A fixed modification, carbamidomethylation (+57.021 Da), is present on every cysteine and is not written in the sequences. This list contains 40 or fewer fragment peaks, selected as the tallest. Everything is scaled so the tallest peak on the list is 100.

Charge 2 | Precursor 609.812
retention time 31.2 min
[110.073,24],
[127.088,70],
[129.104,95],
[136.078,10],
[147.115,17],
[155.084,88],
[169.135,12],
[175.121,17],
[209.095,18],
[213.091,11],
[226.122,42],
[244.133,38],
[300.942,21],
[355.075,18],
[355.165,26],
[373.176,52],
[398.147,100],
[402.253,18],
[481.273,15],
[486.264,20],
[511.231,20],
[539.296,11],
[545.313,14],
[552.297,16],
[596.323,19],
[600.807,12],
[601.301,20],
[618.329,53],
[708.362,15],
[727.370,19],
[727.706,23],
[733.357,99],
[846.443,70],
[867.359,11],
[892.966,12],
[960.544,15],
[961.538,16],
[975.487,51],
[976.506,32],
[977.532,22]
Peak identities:
m/z 175.121: y1
m/z 226.122: b2-H2O
m/z 244.133: b2
m/z 355.165: b3-H2O
m/z 373.176: b3
m/z 402.253: y3
m/z 486.264: b4
m/z 552.297: y9 2+
m/z 600.807: p-H2O 2+
m/z 601.301: y5-NH3
m/z 618.329: y5
m/z 733.357: y6
m/z 846.443: y7
m/z 975.487: y8
Likeliest peptide: DKEIN(+0.98)TDNLR [0.99]
Elemental formula: C49H83N15O21; Share of listed intensity explained: 42%; Cleavages seen: 7 of 9; Protein: Adenylosuccinate synthetase (purA, A0AAW9K7M9); Taxon: Carnobacterium maltaromaticum; Neutral mass: 1217.609 Da; Order taken from the database: T6-D7, N8-L9

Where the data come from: Sample conditions: material: bacterial cells; medium: meat simulation medium; time: exponential growth phase. Proteins were subjected to digestion with trypsin. Instrument: Q Exactive HF-X (fragmentation by HCD).